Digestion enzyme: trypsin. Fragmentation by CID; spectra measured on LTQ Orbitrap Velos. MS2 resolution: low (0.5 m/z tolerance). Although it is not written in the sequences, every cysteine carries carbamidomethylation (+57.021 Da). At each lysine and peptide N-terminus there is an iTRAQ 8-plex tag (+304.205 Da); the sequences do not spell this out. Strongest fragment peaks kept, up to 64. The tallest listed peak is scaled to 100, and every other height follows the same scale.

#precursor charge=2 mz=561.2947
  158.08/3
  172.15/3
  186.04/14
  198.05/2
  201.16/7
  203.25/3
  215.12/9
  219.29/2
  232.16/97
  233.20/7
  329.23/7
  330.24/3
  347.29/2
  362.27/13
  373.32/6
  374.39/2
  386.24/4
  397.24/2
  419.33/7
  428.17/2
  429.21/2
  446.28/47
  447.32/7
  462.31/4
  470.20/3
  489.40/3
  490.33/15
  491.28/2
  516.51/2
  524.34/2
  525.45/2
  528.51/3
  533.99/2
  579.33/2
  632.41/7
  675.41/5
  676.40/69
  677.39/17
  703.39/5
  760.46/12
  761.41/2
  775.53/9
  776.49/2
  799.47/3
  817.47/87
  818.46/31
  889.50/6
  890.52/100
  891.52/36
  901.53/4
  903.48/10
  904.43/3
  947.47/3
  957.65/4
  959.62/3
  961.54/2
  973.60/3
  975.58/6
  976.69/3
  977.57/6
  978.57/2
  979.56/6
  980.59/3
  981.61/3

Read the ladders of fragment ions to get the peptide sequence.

Taking the precursor at m/z 561.2947 with its charge of 2+, we get a neutral mass of 1120.575 Da.

y ladder, read from the C-terminal end, beginning with water plus a proton (19.018):
y2 232.16: +213.14 = perhaps G + R, or N + V (order unknown)
y3 347.29: +115.13 = D
y4 446.28: +98.99 = V
y 632.41: +186.13 = perhaps W, or A + D, or E + G, or S + V (order unknown)
y 703.39: +70.98 = A
y 760.46: +57.07 = G
Delta mass, final y ion to intact peptide (MH+): 361.12 = G with the terminal +304.21

b series (read from the N-terminus; start 1.007, a proton):
b1 362.27: +361.26 = G with the terminal +304.21
b2 419.33: +57.06 = G
b3 490.33: +71.00 = A
b 676.40: +186.07 = perhaps W, or A + D, or E + G, or S + V (order unknown)
b 775.53: +99.13 = V
b 890.52: +114.99 = D
b 947.47: +56.95 = G
The gap from the last b ion to the whole peptide (MH+, less water) is 156.10, which corresponds to R

So far the sequence reads GGA[186.07]VDGR, with masses in place of the unread parts.

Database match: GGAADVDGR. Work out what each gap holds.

Gap 186.07 -> AD (186.064)
Calculated mass 1120.578 Da; observed 1120.575 Da.

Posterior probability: 99%
Peak labels:
890.52 → b(7)
232.16 → y(2)
676.40 → b(5)
446.28 → y(4)
891.52 → b(7) 13C
677.39 → b(5) 13C
490.33 → b(3)
362.27 → b(1)
760.46 → y(8)
215.12 → y(2)-NH3
775.53 → b(6)
419.33 → b(2)
329.23 → y(3)-H2O
447.32 → y(4) 13C
632.41 → y(6)
703.39 → y(7)
462.31 → a(3)
947.47 → b(8)
776.49 → b(6) 13C
347.29 → y(3)
491.28 → b(3) 13C
761.41 → y(8) 13C
428.17 → y(4)-H2O